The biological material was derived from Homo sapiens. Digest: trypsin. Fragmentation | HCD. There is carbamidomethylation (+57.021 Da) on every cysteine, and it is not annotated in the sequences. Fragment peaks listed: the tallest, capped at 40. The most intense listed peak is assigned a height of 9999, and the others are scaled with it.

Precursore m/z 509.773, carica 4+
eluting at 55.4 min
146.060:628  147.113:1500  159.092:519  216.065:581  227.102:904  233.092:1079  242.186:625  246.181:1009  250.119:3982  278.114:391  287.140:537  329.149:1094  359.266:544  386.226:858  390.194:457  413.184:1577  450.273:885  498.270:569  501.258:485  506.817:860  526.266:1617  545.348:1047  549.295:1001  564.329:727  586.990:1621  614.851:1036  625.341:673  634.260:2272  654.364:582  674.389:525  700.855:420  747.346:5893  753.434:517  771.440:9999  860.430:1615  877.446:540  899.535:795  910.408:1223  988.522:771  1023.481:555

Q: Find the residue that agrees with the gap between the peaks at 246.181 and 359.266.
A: The gap amounts to 113.085; the matching residue is leucine or isoleucine (L/I) at residue mass 113.084.

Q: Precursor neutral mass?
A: 2035.063 Da [(m/z − 1.00728) × 4].

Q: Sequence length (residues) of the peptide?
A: Number of residues: 16.

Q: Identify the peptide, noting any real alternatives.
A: NYIRTCTDIKPEWLVK - confident

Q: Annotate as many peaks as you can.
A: y1 (147.113) | y2 (246.181) | y3 (359.266) | y4 (545.348) | y5 (674.389) | y6 (771.440) | y6^2 (386.226) | y7 (899.535) | y7^2 (450.273) | y8^2 (506.817) | y9^2 (564.329) | y10^2 (614.851) | y13^3 (549.295) | y14^3 (586.990) | b2 (278.114) | y6-H2O (753.434) | a2 (250.119) | int PE (227.102) | int IK (242.186) | int PEW (413.184) | int PEWL (526.266) | W immonium (159.092)

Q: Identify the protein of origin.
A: ATP-dependent RNA helicase DHX15 (DHX15, O43143), residues 745 to 760.

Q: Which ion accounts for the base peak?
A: The peak at m/z 771.440 comes from y6, that is, the last 6 residues (PEWLVK), charge 1+.